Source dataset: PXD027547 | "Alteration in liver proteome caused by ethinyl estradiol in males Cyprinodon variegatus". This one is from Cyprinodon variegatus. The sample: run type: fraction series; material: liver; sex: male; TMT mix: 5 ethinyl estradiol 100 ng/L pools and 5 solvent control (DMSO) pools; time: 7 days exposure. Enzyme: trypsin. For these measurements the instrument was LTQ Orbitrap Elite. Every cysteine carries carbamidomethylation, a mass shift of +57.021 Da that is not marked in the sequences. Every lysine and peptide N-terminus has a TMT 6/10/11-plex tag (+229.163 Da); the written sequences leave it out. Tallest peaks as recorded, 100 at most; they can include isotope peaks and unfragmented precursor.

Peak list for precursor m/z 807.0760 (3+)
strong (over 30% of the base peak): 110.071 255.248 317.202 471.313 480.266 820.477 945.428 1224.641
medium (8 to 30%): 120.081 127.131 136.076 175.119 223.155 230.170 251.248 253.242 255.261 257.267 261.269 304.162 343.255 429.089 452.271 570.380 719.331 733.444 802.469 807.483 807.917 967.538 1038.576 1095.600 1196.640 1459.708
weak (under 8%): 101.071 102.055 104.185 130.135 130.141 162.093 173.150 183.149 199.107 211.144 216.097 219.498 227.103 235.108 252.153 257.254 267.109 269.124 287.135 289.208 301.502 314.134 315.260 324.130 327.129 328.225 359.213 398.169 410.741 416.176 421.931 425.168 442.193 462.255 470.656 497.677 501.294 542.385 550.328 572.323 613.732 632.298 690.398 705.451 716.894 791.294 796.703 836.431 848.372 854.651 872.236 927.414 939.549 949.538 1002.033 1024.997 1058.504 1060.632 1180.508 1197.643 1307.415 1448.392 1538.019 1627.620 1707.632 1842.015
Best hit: LQVYSFAGEHLPESQAEER (99%)
Monoisotopic mass: 2418.2018 Da; Bonds covered: 16 of 18; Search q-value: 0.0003; Order not fixed by the main ion series: Q15-E17
Fragment annotation: 101.071 imm. Q | 102.055 imm. E | 110.071 imm. H | 120.081 imm. F | 127.131 reporter ion | 130.135 reporter ion | 130.141 reporter ion | 136.076 imm. Y | 175.119 y1 | 183.149 LP-CO internal | 199.107 PE-CO internal | 211.144 LP internal | 216.097 SQ internal | 227.103 PE internal | 230.170 cleaved tag | 235.108 SF internal | 267.109 EH internal | 287.135 y2-NH3 | 304.162 y2 | 314.134 PES internal | 315.260 a1 | 324.130 GEH internal | 343.255 b1 | 398.169 YSF internal | 416.176 y3-NH3 | 442.193 PESQ internal | 471.313 b2 | 542.385 a3 | 570.380 b3 | 632.298 y5 | 705.451 a4 | 719.331 y6 | 733.444 b4 | 802.469 b5-H2O | 820.477 b5 | 848.372 y7 | 927.414 y8-H2O | 939.549 a6 | 945.428 y8 | 949.538 b6-H2O | 967.538 b6 | 1038.576 b7 | 1058.504 y9 | 1095.600 b8 | 1224.641 b9